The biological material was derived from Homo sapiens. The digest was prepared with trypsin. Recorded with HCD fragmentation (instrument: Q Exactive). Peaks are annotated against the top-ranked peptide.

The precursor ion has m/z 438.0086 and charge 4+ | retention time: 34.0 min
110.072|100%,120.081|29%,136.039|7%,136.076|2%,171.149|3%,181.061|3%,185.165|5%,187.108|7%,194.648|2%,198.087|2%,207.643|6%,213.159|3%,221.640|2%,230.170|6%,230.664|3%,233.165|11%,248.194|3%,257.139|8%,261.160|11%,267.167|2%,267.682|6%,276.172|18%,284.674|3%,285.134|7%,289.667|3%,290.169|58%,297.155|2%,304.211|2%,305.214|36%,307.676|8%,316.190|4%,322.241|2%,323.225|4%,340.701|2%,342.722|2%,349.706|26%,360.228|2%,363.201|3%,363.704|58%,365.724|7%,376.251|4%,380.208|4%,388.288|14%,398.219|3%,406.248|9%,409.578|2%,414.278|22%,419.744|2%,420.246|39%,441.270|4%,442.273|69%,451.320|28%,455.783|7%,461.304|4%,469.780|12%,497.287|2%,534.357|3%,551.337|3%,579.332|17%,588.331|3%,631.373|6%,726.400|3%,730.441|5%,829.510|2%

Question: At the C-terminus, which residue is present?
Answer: Lysine (K)

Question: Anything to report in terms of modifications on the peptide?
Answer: Yes; a TMTpro tag on the N-terminus, oxidation on M8 and a TMTpro tag on K9.

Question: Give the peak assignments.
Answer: 451.320 y1; 442.273 b1; 221.640 b1(2+); 579.332 b2; 290.169 b2(2+); 726.400 b3; 363.704 b3(2+); 420.246 b4(2+); 469.780 b5(2+); 534.357 y2-64; 414.278 a1; 551.337 a2; 185.165 internal LV-28; 213.159 internal LV; 233.165 internal FL-28; 257.139 internal HF-28; 261.160 internal FL; 285.134 internal HF; 360.228 internal FLV; 398.219 internal HFL; 497.287 internal HFLV; 110.072 imm H; 120.081 imm F; 305.214 tag ion

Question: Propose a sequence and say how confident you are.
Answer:
1) [TMTpro]-HHFLVVNM[Oxidation]K[TMTpro], 98%

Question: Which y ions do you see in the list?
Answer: y1.